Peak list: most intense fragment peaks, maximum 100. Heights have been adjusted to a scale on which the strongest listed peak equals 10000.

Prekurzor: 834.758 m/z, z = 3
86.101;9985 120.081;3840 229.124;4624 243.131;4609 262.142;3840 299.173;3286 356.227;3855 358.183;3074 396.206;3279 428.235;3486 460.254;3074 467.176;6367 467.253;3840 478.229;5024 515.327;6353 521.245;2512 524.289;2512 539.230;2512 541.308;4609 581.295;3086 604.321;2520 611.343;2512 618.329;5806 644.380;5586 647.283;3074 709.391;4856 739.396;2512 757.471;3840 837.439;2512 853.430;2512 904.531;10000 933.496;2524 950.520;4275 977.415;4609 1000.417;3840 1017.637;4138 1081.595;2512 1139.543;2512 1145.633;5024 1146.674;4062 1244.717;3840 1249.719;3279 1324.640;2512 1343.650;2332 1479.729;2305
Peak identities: y(4) 515.327 | y(5) +E 644.380 | y(6) +I 757.471 | y(7) +F 904.531 | y(10) +VQL 1244.717 | b(3) +IAN 299.173 | imm. F 120.081
Rank 1: IANQC[Carbamidomethyl]MDPSLQVQLFIEILNR
ID confidence: 0.90
Bonds covered: 6 of 20 | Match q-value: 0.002 | Source protein: Vacuolar protein sorting-associated protein 35 (VPS35, Q96QK1) | Residues: 706-726 | Organism: Homo sapiens | Precursor neutral mass: 2501.252 Da | Residues the ladder does not order: I1-N3, Q4-Q11, V12-L14, I18-R21

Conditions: This sample is of Homo sapiens origin. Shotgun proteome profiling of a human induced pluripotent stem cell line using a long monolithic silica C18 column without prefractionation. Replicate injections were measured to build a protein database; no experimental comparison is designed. Sample conditions: material: induced pluripotent stem cells; strain: 32R1-P32. The sample was digested using trypsin. The measurements were made on TripleTOF 5600.